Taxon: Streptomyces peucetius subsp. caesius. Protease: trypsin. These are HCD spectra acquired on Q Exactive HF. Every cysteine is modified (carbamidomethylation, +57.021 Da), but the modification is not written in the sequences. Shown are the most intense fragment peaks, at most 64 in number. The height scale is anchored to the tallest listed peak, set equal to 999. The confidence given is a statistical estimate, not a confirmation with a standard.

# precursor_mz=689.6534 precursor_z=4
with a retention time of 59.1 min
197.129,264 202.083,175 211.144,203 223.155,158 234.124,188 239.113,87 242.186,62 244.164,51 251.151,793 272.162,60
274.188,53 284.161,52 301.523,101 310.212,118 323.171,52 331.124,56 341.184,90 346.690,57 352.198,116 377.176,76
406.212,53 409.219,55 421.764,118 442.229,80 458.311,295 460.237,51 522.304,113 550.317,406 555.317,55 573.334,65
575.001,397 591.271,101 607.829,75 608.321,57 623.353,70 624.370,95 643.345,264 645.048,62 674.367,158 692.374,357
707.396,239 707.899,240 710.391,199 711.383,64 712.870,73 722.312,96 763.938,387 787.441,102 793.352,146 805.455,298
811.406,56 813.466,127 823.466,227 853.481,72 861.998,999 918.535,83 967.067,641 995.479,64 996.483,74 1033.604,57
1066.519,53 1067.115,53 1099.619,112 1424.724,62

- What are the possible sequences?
  LHTGITSIPLPVLKADAGELRDVALR (0.99)

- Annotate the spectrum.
  y4: 458.311
y5: 573.334
y7(2+): 421.764
y10: 1099.619
y10(2+): 550.317
y11(2+): 607.829
y12(2+): 643.345
y13(2+): 707.396
y14(2+): 763.938
y15(2+): 813.466
y16(2+): 861.998
y16(3+): 575.001
y17(2+): 918.535
y18(2+): 967.067
y18(3+): 645.048
y20(2+): 1067.115
b2: 251.151
b3: 352.198
b4: 409.219
b5: 522.304
b6: 623.353
b7: 710.391
b8: 823.466
b10: 1033.604
y16-17(2+): 853.481
b7-18: 692.374
b7-18(2+): 346.690
b8-18: 805.455
a2: 223.155
int. PV: 197.129
int. IP: 211.144
int. HT: 239.113
int. LK: 242.186
int. TGI: 272.162
int. LPV: 310.212
int. PVLKAD: 624.370
y13(2+) 13C: 707.899
Probably mixed in: ASFDAELAEGPALAMVDSDR, 3+, precursor 688.99. Ions: y3 377.176, y5 591.271, y6 722.312, y7 793.352